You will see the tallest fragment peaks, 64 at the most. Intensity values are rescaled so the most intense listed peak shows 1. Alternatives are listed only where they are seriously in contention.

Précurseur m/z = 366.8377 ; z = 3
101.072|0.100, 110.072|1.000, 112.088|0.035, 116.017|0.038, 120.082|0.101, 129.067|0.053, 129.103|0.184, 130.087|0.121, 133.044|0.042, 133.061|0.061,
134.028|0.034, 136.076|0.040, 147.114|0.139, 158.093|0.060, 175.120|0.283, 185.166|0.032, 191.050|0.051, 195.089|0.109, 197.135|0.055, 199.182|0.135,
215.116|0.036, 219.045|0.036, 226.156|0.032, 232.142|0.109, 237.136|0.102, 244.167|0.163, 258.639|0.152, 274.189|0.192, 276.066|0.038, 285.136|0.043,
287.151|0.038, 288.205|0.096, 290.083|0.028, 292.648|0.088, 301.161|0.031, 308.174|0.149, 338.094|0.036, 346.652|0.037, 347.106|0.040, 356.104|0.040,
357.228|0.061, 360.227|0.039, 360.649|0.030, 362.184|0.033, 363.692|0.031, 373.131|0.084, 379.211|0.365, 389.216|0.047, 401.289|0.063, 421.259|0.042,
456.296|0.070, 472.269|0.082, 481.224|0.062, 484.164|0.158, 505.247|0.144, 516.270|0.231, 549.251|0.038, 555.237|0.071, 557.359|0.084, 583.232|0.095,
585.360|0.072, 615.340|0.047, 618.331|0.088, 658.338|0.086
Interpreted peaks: 175.120 y1; 232.142 y2; 379.211 y3; 516.270 y4; 258.639 y4²⁺; 615.340 y5; 308.174 y5²⁺; 481.224 y8²⁺; 195.089 b2; 484.164 b4; 583.232 b5; 360.649 b6²⁺; 158.093 y1-NH3; 215.116 y2-NH3; 362.184 y3-NH3; 555.237 a5; 237.136 internal VH; 285.136 internal HF; 290.083 internal C[Carbamidomethyl]Q[Deamidated]; 347.106 internal GC[Carbamidomethyl]Q[Deamidated]; 110.072 imm(H); 112.088 imm(R-NH3); 120.082 imm(F); 133.044 imm(C(cam))
Match: HGC[Carbamidomethyl]Q[Deamidated]VHFGR - 99%
Elemental formula: C46H67N17O13S; Calculated mass: 1097.4825 Da; Mass error: +8.0 ppm; Explained intensity: 54%; Source protein: Glycogen [starch] synthase, liver (GYS2, P54840); Organism: Homo sapiens; Observed mass: 1097.491 Da; Residues whose order the peaks leave open: C3-Q4

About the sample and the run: The biological source of the sample is Homo sapiens. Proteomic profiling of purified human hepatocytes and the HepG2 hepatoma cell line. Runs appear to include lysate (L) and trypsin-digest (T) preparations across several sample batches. Recorded for this sample: method: Q Exactive, LC-MS/MS. Digest: trypsin. Fragmentation was done with HCD.